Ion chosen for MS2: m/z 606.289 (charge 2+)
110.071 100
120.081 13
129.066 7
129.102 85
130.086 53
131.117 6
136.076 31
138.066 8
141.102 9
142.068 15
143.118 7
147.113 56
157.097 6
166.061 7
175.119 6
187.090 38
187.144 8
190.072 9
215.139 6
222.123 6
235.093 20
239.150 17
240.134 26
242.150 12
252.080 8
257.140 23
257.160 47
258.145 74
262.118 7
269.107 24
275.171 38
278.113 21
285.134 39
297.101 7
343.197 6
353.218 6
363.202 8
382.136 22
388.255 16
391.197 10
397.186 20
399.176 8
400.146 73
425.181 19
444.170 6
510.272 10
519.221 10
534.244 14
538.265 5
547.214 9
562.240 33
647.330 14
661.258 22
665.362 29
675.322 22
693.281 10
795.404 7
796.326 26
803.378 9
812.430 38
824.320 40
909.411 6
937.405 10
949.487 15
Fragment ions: H immonium 110.071, F immonium 120.081, y1-H2O 129.102, y1-NH3 130.086, Y immonium 136.076, y1 147.113, a2 235.093, int IQ 242.150, int HF-CO 257.140, y2-H2O 257.160, y2-NH3 258.145, int FGG 262.118, int MH 269.107, y2 275.171, int GGY 278.113, int HF 285.134, b3-H2O 382.136, y3 388.255, int GGYI 391.197, int HFGG 399.176, b3 400.146, int FGGY 425.181, a4 519.221, b4 547.214, b6 661.258, y6 665.362, y7-NH3 795.404, a7 796.326, y7 812.430, b7 824.320, a8 909.411, b8 937.405, y8 949.487
Candidate: MMHFGGYIQK
ID confidence: 99%
Modified residues: none
Molecular formula: C55H82N14O13S2
Calculated monoisotopic mass: 1210.5627 Da
Share of listed intensity explained: 74%
Protein: Troponin T, cardiac muscle (TNNT2, P45379)
Location: 191-200
Taxon: Homo sapiens
Order not fixed by the main ion series: none

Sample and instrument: Source organism: Homo sapiens. Peptide fragmentation: HCD.